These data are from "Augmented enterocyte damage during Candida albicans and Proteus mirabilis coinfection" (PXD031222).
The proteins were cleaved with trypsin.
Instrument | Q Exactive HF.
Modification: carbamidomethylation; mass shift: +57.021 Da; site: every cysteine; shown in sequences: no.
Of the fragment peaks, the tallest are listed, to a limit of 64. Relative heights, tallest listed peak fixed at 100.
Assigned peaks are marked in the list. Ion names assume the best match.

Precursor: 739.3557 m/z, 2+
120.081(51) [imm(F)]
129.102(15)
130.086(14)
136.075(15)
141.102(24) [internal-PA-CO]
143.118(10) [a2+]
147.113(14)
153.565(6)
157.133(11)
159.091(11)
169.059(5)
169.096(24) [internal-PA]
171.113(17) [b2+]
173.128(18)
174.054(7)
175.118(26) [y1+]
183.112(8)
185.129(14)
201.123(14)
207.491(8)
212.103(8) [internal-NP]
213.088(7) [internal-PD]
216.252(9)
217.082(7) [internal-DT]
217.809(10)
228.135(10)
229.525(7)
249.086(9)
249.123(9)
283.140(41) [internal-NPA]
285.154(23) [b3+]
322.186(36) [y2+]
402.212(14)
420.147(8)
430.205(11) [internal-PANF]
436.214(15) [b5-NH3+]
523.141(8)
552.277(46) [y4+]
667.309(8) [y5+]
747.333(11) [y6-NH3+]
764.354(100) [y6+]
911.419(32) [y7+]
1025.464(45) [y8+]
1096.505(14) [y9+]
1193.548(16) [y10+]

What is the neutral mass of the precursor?
From (m/z − 1.00728) × 2 we get 1476.697 Da.

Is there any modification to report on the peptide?
No, none to report.

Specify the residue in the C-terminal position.
The residue is arginine (R).

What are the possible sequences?
IGNPANFPDTEFR
Match confidence: firm, 99%
Alternatives: n/a

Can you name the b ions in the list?
b2 and b3.

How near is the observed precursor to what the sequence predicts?
m/z (calc) = 739.3571; error = -2.0 ppm.